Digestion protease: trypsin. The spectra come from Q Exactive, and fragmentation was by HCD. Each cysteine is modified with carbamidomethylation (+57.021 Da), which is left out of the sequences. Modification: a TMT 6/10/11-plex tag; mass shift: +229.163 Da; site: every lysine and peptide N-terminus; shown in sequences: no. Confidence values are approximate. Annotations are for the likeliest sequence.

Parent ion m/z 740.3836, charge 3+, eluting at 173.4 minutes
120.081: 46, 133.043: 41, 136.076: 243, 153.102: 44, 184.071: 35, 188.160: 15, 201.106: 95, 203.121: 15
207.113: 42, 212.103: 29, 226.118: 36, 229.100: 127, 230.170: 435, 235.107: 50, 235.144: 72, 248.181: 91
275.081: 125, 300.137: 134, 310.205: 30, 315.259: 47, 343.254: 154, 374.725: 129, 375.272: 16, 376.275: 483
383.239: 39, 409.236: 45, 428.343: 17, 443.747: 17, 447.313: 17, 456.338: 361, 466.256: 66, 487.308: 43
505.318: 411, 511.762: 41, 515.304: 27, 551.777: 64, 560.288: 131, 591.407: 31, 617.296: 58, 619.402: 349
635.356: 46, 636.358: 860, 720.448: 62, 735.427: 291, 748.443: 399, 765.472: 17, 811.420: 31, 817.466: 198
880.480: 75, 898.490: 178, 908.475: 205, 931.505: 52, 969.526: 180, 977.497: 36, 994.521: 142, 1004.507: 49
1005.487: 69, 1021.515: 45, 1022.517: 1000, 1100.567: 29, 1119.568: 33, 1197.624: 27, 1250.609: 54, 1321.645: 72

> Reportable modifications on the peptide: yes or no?
Modifications to report: none.

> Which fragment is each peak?
ion	m/z
y1	376.275
y2	505.318
y3	636.358
y4	735.427
y5	898.490
y6	969.526
y7	1100.567
y8	1197.624
b1	343.254
b2	456.338
b3	619.402
b4	748.443
b5	908.475
b6	1022.517
b7	1119.568
b8	1250.609
b9	1321.645
y2-18	487.308
y5-18	880.480
b6-18	1004.507
b6-17	1005.487
a1	315.259
a2	428.343
a3	591.407
a4	720.448
a6	994.521
int PM-28	201.106
int AY-28	207.113
int NP	212.103
int PM	229.100
int AY	235.107
int CN	275.081
int PMA	300.137
immonium C(cam)	133.043
immonium Y	136.076
intact tag	230.170

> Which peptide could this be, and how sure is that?
LLYECNPMAYVMEK - 99%